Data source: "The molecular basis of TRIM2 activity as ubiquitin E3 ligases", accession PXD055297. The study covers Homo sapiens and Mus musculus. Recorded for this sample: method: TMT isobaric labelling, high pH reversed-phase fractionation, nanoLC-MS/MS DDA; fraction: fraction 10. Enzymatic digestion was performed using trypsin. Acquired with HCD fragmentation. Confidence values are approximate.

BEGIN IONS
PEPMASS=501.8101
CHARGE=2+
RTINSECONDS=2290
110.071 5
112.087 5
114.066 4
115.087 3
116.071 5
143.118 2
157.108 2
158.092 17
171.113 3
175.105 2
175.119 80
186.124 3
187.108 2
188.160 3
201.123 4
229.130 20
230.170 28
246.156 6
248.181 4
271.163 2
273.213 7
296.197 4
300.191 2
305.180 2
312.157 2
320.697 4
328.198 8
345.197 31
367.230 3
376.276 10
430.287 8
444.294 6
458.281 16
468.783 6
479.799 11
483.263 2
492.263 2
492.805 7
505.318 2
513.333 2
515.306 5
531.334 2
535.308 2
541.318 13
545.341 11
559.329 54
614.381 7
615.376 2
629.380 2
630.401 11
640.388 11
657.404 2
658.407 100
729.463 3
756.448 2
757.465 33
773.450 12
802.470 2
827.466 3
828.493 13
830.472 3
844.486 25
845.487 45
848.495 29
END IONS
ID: (tmt)-DITVVAR - 95%
Elemental formula: C41[13C]4H80N11[15N]O13; Calculated monoisotopic mass: 1001.6072 Da; Error: -1.6 ppm; Backbone bonds with an ion: 5 of 6; From protein: Tomoregulin-1 (Tmeff1, Q6PFE7); Protein positions: 126-132; Species: Mus musculus
Annotated peaks: y1 = 175.12; y2 = 246.16; y4 = 444.29; y5 = 545.34; b1 = 345.20; b2 = 458.28; b3 = 559.33; b5 = 757.47; y1-H2O = 157.11; y1-NH3 = 158.09; y2-NH3 = 229.13; y3-NH3 = 328.20; b3-H2O = 541.32; b4-H2O = 640.39; a2 = 430.29; a3 = 531.33; p-H2O++ = 492.81; int. VA-CO = 143.12; int. VA = 171.11; int. TV = 201.12; int. TVV = 300.19; imm R-NH3 = 112.09; tag ion = 230.17